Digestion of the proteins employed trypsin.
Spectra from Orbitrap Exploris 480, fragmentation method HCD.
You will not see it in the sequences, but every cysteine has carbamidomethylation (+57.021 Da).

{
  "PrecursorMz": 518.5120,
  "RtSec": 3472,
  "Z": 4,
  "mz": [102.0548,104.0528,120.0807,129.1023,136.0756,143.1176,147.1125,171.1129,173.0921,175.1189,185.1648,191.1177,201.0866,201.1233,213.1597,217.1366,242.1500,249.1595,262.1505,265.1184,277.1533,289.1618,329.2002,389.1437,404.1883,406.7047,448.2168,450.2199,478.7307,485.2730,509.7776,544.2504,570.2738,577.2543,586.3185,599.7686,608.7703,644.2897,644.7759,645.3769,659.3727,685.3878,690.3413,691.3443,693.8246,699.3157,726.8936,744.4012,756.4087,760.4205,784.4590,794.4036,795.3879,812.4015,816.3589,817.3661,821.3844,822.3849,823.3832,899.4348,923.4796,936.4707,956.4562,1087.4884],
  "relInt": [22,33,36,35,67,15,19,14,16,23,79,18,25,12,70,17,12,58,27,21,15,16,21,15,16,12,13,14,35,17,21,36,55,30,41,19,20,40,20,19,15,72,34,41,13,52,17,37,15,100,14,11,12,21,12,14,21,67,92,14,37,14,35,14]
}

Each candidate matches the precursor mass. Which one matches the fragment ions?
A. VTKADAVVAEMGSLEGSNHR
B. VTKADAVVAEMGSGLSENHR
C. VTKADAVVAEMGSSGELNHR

Select A (VTKADAVVAEMGSLEGSNHR). Count the b and y ions that match: 18 for A, 16 for B and 16 for C.

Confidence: 0.99
Assigned peaks:
102.0548  Imm-E
104.0528  Imm-M
175.1189  y1
201.1233  b2
406.7047  y7^2
450.2199  y8^2
478.7307  y9^2
544.2504  y10^2
570.2738  y5
586.3185  b6
599.7686  y11-H2O^2
608.7703  y11^2
644.2897  y12^2
685.3878  b7
693.8246  y13^2
699.3157  y6
784.4590  b8
812.4015  y7
899.4348  y8
956.4562  y9
1087.4884  y10
Looks chimeric with: VLMLEADSR, charge 2, m/z 517.27; its peaks: b2 213.1597, y2 262.1505, y4 448.2168, y5 577.2543, y6 690.3413, y7 821.3844